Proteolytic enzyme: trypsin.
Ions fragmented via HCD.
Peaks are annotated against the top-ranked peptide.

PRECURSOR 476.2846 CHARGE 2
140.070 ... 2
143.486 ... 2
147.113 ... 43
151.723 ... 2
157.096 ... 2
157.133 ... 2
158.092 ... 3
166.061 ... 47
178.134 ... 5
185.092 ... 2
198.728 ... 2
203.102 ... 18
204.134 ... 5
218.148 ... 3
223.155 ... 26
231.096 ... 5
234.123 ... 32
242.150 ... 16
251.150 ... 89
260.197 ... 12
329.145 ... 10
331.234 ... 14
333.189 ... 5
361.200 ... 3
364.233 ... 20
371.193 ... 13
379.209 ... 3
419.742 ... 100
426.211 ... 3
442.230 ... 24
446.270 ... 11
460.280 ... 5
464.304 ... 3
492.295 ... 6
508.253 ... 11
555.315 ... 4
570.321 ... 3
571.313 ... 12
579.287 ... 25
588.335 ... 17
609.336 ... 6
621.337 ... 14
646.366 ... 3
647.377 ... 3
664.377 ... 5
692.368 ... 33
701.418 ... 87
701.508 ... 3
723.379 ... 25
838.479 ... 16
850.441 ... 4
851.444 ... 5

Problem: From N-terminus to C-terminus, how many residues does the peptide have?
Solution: It contains 8 residues.

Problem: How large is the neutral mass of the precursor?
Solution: Applying (m/z − 1.00728) × 2 yields 950.555 Da.

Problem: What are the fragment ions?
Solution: 419.742 is y7 2+ | 251.150 is b2 | 701.418 is y6 | 147.113 is y1 | 692.368 is b6 | 223.155 is a2 | 442.230 is int LQEA | 364.233 is b3 | 588.335 is y5 | 838.479 is y7 | 242.150 is int LQ | 621.337 is b5 | 331.234 is y3 | 371.193 is int LQE | 571.313 is y5-NH3 | 260.197 is y2 | 508.253 is int HLQE | 329.145 is int QEA | 492.295 is b4 | 664.377 is a6 | 460.280 is y4 | 570.321 is y5-H2O | 379.209 is int HLQ

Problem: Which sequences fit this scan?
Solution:
* IHLQEAIK, probability 99%

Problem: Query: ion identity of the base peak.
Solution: The peak at m/z 419.742 is y7 2+: the last 7 residues (HLQEAIK), charge 2+.